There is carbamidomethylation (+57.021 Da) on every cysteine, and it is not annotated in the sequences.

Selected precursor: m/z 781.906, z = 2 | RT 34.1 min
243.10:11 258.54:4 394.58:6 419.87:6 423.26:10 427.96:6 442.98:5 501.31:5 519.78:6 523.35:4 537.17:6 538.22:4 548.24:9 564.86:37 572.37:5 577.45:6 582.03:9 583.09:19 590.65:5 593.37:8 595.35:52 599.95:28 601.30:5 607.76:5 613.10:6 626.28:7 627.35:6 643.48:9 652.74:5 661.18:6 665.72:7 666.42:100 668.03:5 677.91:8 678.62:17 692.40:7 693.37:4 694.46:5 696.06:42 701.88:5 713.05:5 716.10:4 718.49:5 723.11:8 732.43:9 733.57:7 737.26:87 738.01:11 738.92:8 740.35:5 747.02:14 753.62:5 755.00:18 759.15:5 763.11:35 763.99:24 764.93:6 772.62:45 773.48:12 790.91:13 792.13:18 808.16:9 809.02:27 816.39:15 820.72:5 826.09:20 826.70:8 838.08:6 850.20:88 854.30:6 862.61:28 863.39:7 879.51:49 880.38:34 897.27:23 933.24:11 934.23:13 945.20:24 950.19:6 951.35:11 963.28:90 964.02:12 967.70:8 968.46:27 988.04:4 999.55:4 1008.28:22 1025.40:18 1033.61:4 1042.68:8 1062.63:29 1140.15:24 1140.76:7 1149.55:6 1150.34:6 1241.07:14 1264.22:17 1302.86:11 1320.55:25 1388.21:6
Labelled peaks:
423.26,y3 +TFR
595.35,y5 +GD
666.42,y6 +A
737.26,y7 +A
850.20,y8 +L
963.28,y9 +L
1062.63,y10 +V
1149.55,y11 +S
1320.55,y13 +GN
243.10,b2 +NQ
599.95,b6
713.05,b7 +L
826.09,b8 +L
897.27,b9 +A
968.46,b10 +A
1025.40,b11 +G
582.03,b6-H2O
583.09,b6-NH3
808.16,b8-H2O
951.35,b10-NH3
1008.28,b11-NH3
772.62,prec-H2O 2+
Ranked matches:
1. NQGNSVLLAAGDTFR (very high)
Modifications: none; Chemical formula: C66H107N21O23; Cleavages seen: 10 of 14; Source protein: Signal recognition particle receptor FtsY (ftsY, A0A2T5IAD9); Protein's organism: Trichococcus patagoniensis; Residues the ladder does not order: N1-Q2, G3-N4, T13-R15

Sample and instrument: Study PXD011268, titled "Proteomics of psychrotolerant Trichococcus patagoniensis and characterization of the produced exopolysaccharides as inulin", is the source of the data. The specimen is from Trichococcus patagoniensis. Protein cleavage by trypsin. Mass spectrometer LTQ Orbitrap, fragmentation CID. Fragment tolerance: 0.5 m/z.